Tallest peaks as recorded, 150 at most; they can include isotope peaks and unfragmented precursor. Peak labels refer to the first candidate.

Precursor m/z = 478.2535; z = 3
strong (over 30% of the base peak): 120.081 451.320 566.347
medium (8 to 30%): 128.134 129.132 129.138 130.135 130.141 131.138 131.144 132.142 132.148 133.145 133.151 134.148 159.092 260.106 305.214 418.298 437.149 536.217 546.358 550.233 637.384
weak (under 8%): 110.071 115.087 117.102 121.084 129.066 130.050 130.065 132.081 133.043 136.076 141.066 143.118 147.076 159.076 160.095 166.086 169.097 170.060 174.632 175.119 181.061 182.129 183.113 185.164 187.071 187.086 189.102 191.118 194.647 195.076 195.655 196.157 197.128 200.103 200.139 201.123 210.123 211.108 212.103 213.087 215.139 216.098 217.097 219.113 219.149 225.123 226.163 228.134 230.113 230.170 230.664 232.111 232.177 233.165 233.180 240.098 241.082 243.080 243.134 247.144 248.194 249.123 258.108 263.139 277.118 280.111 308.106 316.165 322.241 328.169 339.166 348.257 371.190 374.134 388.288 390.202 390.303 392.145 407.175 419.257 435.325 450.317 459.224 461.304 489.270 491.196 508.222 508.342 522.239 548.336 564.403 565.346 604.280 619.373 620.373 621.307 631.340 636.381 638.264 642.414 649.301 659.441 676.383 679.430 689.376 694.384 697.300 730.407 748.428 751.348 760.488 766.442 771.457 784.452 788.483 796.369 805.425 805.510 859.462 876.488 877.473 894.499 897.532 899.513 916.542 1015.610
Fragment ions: 120.081 Imm-F; 121.084 Imm-F 13C; 128.134 tag reporter; 129.132 tag reporter; 129.138 tag reporter; 130.135 tag reporter; 130.141 tag reporter; 131.138 tag reporter; 131.144 tag reporter; 132.142 tag reporter; 132.148 tag reporter; 133.043 Imm-C(cam); 133.145 tag reporter; 133.151 tag reporter; 134.148 tag reporter; 159.076 int(AD-28); 187.071 int(AD); 191.118 int(FA-28); 215.139 int(EL-28); 219.113 int(FA); 225.123 int(EL-18); 226.163 y1^2; 232.111 a2; 243.134 int(EL); 249.123 int(FE-28); 260.106 b2; 277.118 int(FE); 280.111 int(C[Carbamidomethyl]F-28); 305.214 whole tag; 308.106 int(C[Carbamidomethyl]F); 390.202 int(FEL); 407.175 b3; 437.149 int(C[Carbamidomethyl]FE); 451.320 y1; 508.222 a4; 536.217 b4; 548.336 y2-18; 550.233 int(C[Carbamidomethyl]FEL); 566.347 y2; 619.373 y3-18; 621.307 a5; 637.384 y3; 649.301 b5; 766.442 y4-18; 784.452 y4; 796.369 b6; 897.532 y5
Best match: VC[Carbamidomethyl]FELFADK[TMTpro] (very strong)
Error: -0.4 ppm
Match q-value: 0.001

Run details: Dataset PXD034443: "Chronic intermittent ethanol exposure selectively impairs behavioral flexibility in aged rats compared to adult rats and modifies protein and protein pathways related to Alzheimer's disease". The sample material stems from Rattus norvegicus. Conditions of this sample: material: hippocampus; time: aged (70 weeks old at start); tmt mix: ethanol gavage and water gavage rats; fraction: 17. Digestion protease: trypsin. For these measurements the instrument was Q Exactive HF.